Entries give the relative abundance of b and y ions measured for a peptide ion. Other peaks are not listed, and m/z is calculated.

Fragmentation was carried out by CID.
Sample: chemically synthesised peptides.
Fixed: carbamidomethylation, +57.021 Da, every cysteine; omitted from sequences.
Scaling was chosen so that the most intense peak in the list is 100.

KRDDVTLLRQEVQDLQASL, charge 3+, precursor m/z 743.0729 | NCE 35
219.134 ... 7 "y2+" / 258.132 ... 1 "b4++" / 285.203 ... 1 "b2+" / 290.171 ... 4 "y3+" / 358.190 ... 1 "b6++" / 400.230 ... 9 "b3+" / 414.732 ... 4 "b7++" / 418.230 ... 6 "y4+" /
471.274 ... 4 "b8++" / 515.257 ... 4 "b4+" / 531.314 ... 8 "y5+" / 549.325 ... 3 "b9++" / 613.354 ... 12 "b10++" / 614.326 ... 6 "b5+" / 646.341 ... 3 "y6+" / 677.875 ... 15 "b11++" /
715.373 ... 20 "b6+" / 727.410 ... 40 "b12++" / 774.399 ... 8 "y7+" / 791.439 ... 35 "b13++" / 828.457 ... 6 "b7+" / 848.952 ... 48 "b14++" / 873.468 ... 8 "y8+" / 905.495 ... 82 "b15++" /
914.494 ... 5 "y16++" / 969.524 ... 100 "b16++" / 972.008 ... 5 "y17++" / 1002.510 ... 2 "y9+" / 1005.042 ... 57 "b17++" / 1048.558 ... 34 "b18++" / 1097.643 ... 3 "b9+" / 1225.701 ... 3 "b10+" /
1286.670 ... 1 "y11+" / 1354.744 ... 1 "b11+"

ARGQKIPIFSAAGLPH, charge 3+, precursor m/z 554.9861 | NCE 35
156.077 ... 2 "y1+" / 207.116 ... 4 "b4++" / 212.121 ... 3 "y4++" / 228.146 ... 4 "b2+" / 253.130 ... 54 "y2+" / 271.164 ... 2 "b5++" / 283.158 ... 1 "y6++" / 285.167 ... 3 "b3+" /
327.706 ... 45 "b6++" / 366.214 ... 4 "y3+" / 376.232 ... 17 "b7++" / 400.208 ... 4 "y8++" / 413.226 ... 11 "b4+" / 423.235 ... 26 "y4+" / 432.774 ... 33 "b8++" / 494.272 ... 34 "y5+" /
505.277 ... 90 "y10++" / 506.309 ... 56 "b9++" / 541.320 ... 28 "b5+" / 549.825 ... 1 "b10++" / 561.819 ... 5 "y11++" / 565.309 ... 17 "y6+" / 585.343 ... 27 "b11++" / 620.862 ... 25 "b12++" /
649.372 ... 49 "b13++" / 652.341 ... 42 "y7+" / 654.405 ... 100 "b6+" / 705.914 ... 84 "b14++" / 718.406 ... 6 "y14++" / 751.457 ... 6 "b7+" / 754.441 ... 44 "b15++" / 796.457 ... 2 "y15++" /
799.410 ... 62 "y8+" / 864.541 ... 7 "b8+" / 912.494 ... 6 "y9+" / 1009.547 ... 26 "y10+" / 1011.610 ... 6 "b9+" / 1098.642 ... 1 "b10+" / 1122.631 ... 1 "y11+" / 1169.679 ... 1 "b11+" /
1250.726 ... 1 "y12+" / 1297.738 ... 1 "b13+" / 1378.784 ... 1 "y13+" / 1410.822 ... 1 "b14+"

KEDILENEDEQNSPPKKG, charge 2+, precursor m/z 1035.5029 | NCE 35
332.229 ... 2 "y3+" / 373.172 ... 8 "b3+" / 429.282 ... 9 "y4+" / 486.256 ... 10 "b4+" / 526.335 ... 84 "y5+" / 550.273 ... 1 "y10++" / 599.340 ... 15 "b5+" / 608.272 ... 1 "b10++" /
613.367 ... 17 "y6+" / 671.815 ... 2 "y12++" / 672.302 ... 2 "b11++" / 727.410 ... 13 "y7+" / 728.383 ... 31 "b6+" / 729.323 ... 11 "b12++" / 736.337 ... 2 "y13++" / 772.839 ... 2 "b13++" /
792.879 ... 4 "y14++" / 821.366 ... 2 "b14++" / 842.425 ... 8 "b7+" / 849.421 ... 18 "y15++" / 855.468 ... 17 "y8+" / 869.892 ... 1 "b15++" / 906.934 ... 41 "y16++" / 933.939 ... 5 "b16++" /
971.455 ... 59 "y17++" / 971.468 ... 59 "b8+" / 984.511 ... 72 "y9+" / 997.987 ... 100 "b17++" / 1086.495 ... 66 "b9+" / 1099.538 ... 33 "y10+" / 1215.538 ... 18 "b10+" / 1228.580 ... 17 "y11+" /
1342.623 ... 56 "y12+" / 1343.596 ... 51 "b11+" / 1457.639 ... 15 "b12+" / 1471.666 ... 35 "y13+" / 1544.671 ... 54 "b13+" / 1584.750 ... 24 "y14+" / 1641.724 ... 4 "b14+" / 1697.834 ... 12 "y15+" /
1738.777 ... 2 "b15+" / 1812.861 ... 3 "y16+" / 1866.872 ... 3 "b16+" / 1941.904 ... 1 "y17+"

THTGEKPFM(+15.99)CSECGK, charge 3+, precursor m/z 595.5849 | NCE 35
199.095 ... 1 "b4++" / 204.134 ... 1 "y2+" / 239.114 ... 26 "b2+" / 247.107 ... 1 "y4++" / 290.623 ... 1 "y5++" / 340.162 ... 5 "b3+" / 364.165 ... 5 "y3+" / 376.190 ... 1 "b7++" /
397.183 ... 1 "b4+" / 444.156 ... 1 "y7++" / 449.725 ... 1 "b8++" / 493.208 ... 1 "y4+" / 517.691 ... 1 "y8++" / 523.242 ... 1 "b9++" / 526.226 ... 2 "b5+" / 566.217 ... 4 "y9++" /
580.240 ... 3 "y5+" / 603.258 ... 1 "b10++" / 630.265 ... 4 "y10++" / 646.774 ... 1 "b11++" / 654.321 ... 1 "b6+" / 694.786 ... 2 "y11++" / 711.295 ... 2 "b12++" / 723.297 ... 47 "y12++" /
740.270 ... 3 "y6+" / 751.373 ... 1 "b7+" / 773.820 ... 100 "y13++" / 791.310 ... 1 "b13++" / 819.821 ... 2 "b14++" / 842.350 ... 1 "y14++" / 887.306 ... 1 "y7+" / 898.442 ... 1 "b8+" /
1034.374 ... 1 "y8+" / 1045.477 ... 1 "b9+" / 1131.427 ... 4 "y9+" / 1259.522 ... 1 "y10+" / 1292.540 ... 1 "b11+"